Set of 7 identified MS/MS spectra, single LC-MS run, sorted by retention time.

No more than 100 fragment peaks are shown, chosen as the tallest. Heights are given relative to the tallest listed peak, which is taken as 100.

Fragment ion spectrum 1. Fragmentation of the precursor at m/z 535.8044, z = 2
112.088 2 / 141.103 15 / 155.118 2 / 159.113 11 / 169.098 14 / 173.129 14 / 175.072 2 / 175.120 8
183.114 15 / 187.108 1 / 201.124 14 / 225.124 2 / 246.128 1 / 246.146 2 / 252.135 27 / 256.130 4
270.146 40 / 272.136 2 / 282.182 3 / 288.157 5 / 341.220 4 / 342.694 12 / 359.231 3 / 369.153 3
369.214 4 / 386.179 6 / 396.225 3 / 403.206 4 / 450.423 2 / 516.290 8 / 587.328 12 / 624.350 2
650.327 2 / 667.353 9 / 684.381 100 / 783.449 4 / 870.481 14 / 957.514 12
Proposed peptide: ISSVPAINNR (high)
PTMs: none
Assignments: 684.38: y6, 270.15: b3-H2O, 183.11: b2-H2O, 141.10: internal-PA-CO, 870.48: y8, 201.12: b2, 169.10: internal-PA, 173.13: a2, 587.33: y5, 957.51: y9, 342.69: y6++, 159.11: internal-SV-CO, 667.35: y6-NH3, 175.12: y1, 516.29: y4, 386.18: y3-NH3, 288.16: b3, 403.21: y3, 783.45: y7, 369.21: b4-H2O, 282.18: internal-PAI, 396.23: internal-PAIN, 112.09: imm. R-NH3, 175.07: internal-SS, 272.14: y2-NH3, 187.11: internal-SV

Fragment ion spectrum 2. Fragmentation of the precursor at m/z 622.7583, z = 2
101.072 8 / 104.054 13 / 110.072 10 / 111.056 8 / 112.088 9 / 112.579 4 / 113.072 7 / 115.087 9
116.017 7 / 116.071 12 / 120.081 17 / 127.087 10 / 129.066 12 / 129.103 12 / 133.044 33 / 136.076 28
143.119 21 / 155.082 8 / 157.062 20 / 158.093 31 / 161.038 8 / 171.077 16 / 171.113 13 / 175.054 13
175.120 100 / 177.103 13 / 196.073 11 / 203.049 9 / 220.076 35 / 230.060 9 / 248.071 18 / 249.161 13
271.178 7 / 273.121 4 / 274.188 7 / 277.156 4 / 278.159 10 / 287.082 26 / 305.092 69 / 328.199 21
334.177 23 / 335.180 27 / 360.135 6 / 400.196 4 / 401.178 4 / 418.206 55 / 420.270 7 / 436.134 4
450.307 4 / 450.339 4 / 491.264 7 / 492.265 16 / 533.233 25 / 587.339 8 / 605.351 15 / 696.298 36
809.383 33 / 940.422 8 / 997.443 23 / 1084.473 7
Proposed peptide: C[Carbamidomethyl]SGMLYDQDR (high)
PTMs: carbamidomethylation on C1
Assignments: 175.12: y1, 305.09: b3, 418.21: y3, 696.30: y5, 220.08: a2, 809.38: y6, 133.04: a1, 158.09: y1-NH3, 136.08: imm. Y, 287.08: b3-H2O, 533.23: y4, 997.44: y8, 248.07: b2, 104.05: imm. M, 249.16: internal-LY-CO, 230.06: b2-H2O, 112.09: imm. R-NH3, 101.07: imm. Q, 940.42: y7, 1084.47: y9, 436.13: b4, 401.18: y3-NH3, 277.16: internal-LY, 273.12: y2-NH3, 400.20: y3-H2O

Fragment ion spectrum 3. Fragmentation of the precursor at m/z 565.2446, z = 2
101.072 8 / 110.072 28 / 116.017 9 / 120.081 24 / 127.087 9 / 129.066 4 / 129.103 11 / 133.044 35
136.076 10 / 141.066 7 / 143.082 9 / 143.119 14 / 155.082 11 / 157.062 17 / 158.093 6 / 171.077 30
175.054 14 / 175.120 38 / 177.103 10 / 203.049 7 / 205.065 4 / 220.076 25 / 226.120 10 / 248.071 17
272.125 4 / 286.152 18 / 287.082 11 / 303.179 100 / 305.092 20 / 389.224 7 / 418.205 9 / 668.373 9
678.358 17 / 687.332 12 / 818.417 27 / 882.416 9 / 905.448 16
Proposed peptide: C[Carbamidomethyl]SGM[Oxidation]LFDQR (high)
PTMs: carbamidomethylation on C1 and oxidation on M4
Assignments: 303.18: y2, 175.12: y1, 133.04: a1, 818.42: y7-CH4SO, 220.08: a2, 120.08: imm. F, 305.09: b3, 286.15: y2-NH3, 248.07: b2, 678.36: y5, 905.45: y8-CH4SO, 287.08: b3-H2O, 418.21: y3, 882.42: y7, 101.07: imm. Q, 158.09: y1-NH3, 205.07: internal-GM[Oxidation]

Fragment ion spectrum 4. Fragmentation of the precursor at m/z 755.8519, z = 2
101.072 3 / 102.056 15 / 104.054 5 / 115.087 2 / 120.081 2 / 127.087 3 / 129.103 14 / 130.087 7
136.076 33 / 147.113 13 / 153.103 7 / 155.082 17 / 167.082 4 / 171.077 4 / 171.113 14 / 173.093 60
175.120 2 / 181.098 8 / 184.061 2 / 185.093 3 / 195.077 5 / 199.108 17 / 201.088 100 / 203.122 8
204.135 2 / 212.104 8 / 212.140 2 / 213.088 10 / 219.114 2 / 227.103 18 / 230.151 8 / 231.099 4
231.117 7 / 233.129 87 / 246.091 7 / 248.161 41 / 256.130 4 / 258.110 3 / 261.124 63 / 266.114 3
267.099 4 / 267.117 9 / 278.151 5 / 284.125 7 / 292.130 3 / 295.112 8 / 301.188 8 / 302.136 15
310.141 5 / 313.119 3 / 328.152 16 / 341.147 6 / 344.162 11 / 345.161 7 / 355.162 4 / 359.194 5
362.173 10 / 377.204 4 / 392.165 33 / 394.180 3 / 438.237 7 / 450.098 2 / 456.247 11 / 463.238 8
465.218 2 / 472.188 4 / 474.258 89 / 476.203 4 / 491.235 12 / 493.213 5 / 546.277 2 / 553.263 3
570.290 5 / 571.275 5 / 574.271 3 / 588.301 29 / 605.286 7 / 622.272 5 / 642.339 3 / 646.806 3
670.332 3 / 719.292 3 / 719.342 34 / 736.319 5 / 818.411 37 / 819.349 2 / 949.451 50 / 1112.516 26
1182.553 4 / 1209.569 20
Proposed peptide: AETPYMVMNPETK (high)
PTMs: none
Assignments: 201.09: b2, 474.26: y4, 233.13: internal-PY-CO, 261.12: internal-PY, 173.09: a2, 949.45: y8, 248.16: y2, 818.41: y7, 719.34: y6, 392.17: internal-PYM, 136.08: imm. Y, 588.30: y5, 1112.52: y9, 1209.57: y10, 227.10: internal-PE, 199.11: internal-TP, 328.15: internal-ETP, 302.14: b3, 102.06: imm. E, 171.11: internal-TP-CO, 129.10: y1-H2O, 147.11: y1, 491.24: internal-PYMV, 456.25: y4-H2O, 344.16: internal-TPY-H2O, 213.09: internal-ET-H2O, 362.17: internal-TPY, 267.12: internal-YM-CO, 230.15: y2-H2O, 212.10: internal-NP, 203.12: internal-MV-CO, 181.10: internal-TP-H2O, 295.11: internal-YM, 130.09: y1-NH3, 246.09: internal-MN, 231.12: internal-MV, 284.13: b3-H2O, 605.29: y10++, 345.16: internal-VMN, 341.15: internal-NPE, 104.05: imm. M, 736.32: internal-PYMVMN, 359.19: y3-H2O, 571.28: y5-NH3, 310.14: internal-ETP-H2O, 570.29: y5-H2O, 493.21: internal-TPYM, 622.27: internal-PYMVM, 476.20: internal-MVMN, 231.10: internal-ET, 377.20: y3, 472.19: internal-MNPE, 646.81: y11-H2O++, 394.18: internal-YMV

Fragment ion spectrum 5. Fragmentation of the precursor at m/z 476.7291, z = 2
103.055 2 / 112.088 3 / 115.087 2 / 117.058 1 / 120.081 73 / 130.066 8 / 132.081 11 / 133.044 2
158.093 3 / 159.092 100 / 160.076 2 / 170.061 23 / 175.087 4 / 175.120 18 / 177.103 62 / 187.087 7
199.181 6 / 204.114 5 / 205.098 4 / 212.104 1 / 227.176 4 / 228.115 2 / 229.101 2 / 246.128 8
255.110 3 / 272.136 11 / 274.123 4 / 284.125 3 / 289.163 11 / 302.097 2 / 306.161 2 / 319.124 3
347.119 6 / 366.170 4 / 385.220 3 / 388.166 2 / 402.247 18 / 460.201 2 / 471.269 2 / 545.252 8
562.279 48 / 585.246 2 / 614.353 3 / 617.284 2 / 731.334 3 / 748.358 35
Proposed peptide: GFWC[Carbamidomethyl]LNR (high)
PTMs: carbamidomethylation on C4
Assignments: 159.09: imm. W, 120.08: imm. F, 177.10: a2, 562.28: y4, 748.36: y5, 402.25: y3, 175.12: y1, 272.14: y2-NH3, 289.16: y2, 246.13: internal-C[Carbamidomethyl]L-CO, 545.25: y4-NH3, 187.09: b2-H2O, 347.12: internal-WC[Carbamidomethyl], 366.17: y5-NH3++, 205.10: b2, 274.12: internal-C[Carbamidomethyl]L, 385.22: y3-NH3, 731.33: y5-NH3, 158.09: y1-NH3, 319.12: internal-WC[Carbamidomethyl]-CO, 112.09: imm. R-NH3, 388.17: internal-C[Carbamidomethyl]LN, 133.04: imm. C(cam), 460.20: internal-WC[Carbamidomethyl]L

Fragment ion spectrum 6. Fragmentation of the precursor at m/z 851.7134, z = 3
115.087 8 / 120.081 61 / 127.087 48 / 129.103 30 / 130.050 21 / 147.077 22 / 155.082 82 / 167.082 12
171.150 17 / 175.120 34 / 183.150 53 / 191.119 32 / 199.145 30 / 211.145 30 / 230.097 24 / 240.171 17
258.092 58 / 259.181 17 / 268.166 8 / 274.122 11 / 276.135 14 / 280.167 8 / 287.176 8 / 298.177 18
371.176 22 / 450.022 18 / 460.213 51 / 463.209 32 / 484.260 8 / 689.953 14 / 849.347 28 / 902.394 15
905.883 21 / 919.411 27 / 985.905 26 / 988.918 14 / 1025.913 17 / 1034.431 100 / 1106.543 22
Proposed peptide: AFGPLPC[Carbamidomethyl]ILC[Carbamidomethyl]TC[Carbamidomethyl]EDGRQDC[Carbamidomethyl]QR (fairly high)
PTMs: carbamidomethylation on C7, carbamidomethylation on C10, carbamidomethylation on C12 and carbamidomethylation on C19
Assignments: 155.08: internal-GP, 120.08: imm. F, 258.09: internal-PC[Carbamidomethyl], 183.15: internal-PL-CO, 460.21: y7++, 127.09: internal-GP-CO, 175.12: y1, 191.12: a2, 463.21: y3, 211.15: internal-PL, 849.35: y13++, 919.41: y7, 985.91: y15++, 230.10: internal-PC[Carbamidomethyl]-CO, 371.18: internal-LPC[Carbamidomethyl], 905.88: y14++, 1025.91: y16-NH3++, 902.39: y7-NH3, 276.14: b3, 274.12: internal-C[Carbamidomethyl]I, 484.26: internal-LPC[Carbamidomethyl]I, 268.17: internal-GPL

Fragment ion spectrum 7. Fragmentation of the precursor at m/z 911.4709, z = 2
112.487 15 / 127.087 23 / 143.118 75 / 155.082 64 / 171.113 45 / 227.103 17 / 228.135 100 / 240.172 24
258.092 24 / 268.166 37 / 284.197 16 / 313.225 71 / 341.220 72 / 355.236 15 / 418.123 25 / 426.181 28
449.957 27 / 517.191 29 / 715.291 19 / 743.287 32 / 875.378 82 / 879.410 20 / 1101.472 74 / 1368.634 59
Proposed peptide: AVGIIPGIPEPC[Carbamidomethyl]C[Carbamidomethyl]VPDK (fairly high)
PTMs: carbamidomethylation on C12 and carbamidomethylation on C13
Assignments: 228.14: b3, 875.38: y7, 143.12: a2, 1101.47: y9, 341.22: b4, 313.23: a4, 155.08: internal-PG, 1368.63: y12, 171.11: b2, 268.17: internal-IPG, 743.29: internal-PEPC[Carbamidomethyl]C[Carbamidomethyl]V, 517.19: internal-PC[Carbamidomethyl]C[Carbamidomethyl]V, 418.12: internal-PC[Carbamidomethyl]C[Carbamidomethyl], 258.09: internal-PC[Carbamidomethyl], 127.09: internal-PG-CO, 227.10: internal-PE, 284.20: internal-GII

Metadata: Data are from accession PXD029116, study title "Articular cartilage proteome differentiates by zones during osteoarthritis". The sample was sourced from Homo sapiens. Laser microdissection of cartilage zones, in situ trypsin digestion with RapiGest, label-free data-dependent LC-MS/MS on Q Exactive with Dionex Ultimate 3000 nanoLC. Conditions of this sample: material: articular cartilage; extract: deep zone. The protein sample was treated with trypsin for digestion. Instrument: Q Exactive.